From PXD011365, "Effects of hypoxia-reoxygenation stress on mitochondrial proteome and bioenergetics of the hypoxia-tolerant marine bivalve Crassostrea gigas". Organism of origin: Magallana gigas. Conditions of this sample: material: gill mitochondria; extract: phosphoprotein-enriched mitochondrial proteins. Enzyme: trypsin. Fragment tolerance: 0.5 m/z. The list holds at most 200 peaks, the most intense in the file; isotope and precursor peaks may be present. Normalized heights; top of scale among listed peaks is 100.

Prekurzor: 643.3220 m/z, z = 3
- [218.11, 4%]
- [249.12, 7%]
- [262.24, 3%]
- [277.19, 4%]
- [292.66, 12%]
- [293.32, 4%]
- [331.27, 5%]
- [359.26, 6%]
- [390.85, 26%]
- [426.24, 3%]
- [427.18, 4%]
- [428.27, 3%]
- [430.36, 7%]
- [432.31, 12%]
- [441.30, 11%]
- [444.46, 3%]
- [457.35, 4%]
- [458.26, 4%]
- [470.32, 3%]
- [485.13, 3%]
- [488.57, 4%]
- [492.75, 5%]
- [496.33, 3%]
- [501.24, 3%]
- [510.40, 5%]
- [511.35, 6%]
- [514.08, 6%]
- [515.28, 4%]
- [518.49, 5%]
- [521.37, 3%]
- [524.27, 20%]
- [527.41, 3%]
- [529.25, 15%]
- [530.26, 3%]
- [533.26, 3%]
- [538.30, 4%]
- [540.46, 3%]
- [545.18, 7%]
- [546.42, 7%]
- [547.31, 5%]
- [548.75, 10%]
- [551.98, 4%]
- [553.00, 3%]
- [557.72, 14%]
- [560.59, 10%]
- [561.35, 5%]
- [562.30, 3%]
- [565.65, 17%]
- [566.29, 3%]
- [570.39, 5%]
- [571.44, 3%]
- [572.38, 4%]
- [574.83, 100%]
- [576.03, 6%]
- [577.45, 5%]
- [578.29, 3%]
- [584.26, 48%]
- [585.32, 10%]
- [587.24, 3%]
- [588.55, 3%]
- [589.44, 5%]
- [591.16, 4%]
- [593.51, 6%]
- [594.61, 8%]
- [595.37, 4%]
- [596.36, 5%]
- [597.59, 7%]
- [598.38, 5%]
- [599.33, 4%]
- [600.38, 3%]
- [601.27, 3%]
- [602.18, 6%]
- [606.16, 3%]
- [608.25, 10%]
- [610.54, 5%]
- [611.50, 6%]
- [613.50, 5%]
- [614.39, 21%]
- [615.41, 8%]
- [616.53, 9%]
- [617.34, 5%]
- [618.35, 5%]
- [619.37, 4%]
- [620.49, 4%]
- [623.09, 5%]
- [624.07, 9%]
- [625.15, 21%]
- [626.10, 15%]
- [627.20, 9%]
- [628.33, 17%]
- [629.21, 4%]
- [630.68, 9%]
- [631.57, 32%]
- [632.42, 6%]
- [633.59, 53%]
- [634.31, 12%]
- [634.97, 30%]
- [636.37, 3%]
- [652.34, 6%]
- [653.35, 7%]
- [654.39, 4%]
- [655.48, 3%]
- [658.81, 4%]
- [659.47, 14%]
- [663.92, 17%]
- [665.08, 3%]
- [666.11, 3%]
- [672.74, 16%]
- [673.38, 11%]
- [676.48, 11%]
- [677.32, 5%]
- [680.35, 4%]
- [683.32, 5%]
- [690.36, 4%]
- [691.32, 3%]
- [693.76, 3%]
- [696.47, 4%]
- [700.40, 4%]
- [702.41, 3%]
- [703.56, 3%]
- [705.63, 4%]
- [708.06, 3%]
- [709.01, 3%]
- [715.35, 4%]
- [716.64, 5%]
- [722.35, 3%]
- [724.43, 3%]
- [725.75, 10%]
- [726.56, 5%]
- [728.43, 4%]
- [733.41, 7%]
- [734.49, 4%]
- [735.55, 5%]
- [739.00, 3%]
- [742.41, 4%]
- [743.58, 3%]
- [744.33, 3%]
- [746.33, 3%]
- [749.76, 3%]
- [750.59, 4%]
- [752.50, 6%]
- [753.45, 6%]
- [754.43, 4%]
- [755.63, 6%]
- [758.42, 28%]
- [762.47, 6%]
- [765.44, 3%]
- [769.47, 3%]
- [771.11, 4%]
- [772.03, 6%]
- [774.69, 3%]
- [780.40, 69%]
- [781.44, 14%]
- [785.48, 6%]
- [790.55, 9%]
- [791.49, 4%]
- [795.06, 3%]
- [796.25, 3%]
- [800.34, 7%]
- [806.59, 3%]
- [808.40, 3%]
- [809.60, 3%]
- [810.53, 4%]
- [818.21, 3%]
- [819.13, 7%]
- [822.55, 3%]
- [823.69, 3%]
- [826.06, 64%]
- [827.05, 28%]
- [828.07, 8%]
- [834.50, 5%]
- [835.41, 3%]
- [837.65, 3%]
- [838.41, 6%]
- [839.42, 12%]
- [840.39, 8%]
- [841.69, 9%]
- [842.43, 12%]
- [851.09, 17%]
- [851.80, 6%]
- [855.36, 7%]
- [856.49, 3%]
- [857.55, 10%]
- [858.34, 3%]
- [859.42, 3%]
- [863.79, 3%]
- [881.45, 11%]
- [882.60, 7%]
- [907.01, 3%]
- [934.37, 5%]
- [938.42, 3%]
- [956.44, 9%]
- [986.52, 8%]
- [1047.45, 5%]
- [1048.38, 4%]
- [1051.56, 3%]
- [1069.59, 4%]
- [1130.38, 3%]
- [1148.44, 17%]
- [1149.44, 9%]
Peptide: C[Carbamidomethyl]LHTVC[Carbamidomethyl]YLTPVPQPSR (confidence 0.99)
Mods: carbamidomethylation on C1 and carbamidomethylation on C6
Molecular formula: C84H134N24O24S2
Bonds covered: 6 of 15
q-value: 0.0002
Species: Magallana gigas
Measured neutral mass: 1926.944 Da
Order taken from the database: C1-V5, C6-Y7, P12-R16
Ions assigned: 292.66: y5(2+), 390.85: y7(2+), 441.30: y8(2+), 524.27: b8(2+), 574.83: b9(2+), 584.26: y5, 585.32: y5 13C, 614.39: b10-H2O(2+), 659.47: y11(2+), 663.92: b11-H2O(2+), 672.74: b11(2+), 683.32: y6, 780.40: y7, 781.44: y7 13C, 881.45: y8, 882.60: y8 13C, 934.37: b7, 1047.45: b8, 1048.38: b8 13C, 1148.44: b9, 1149.44: b9 13C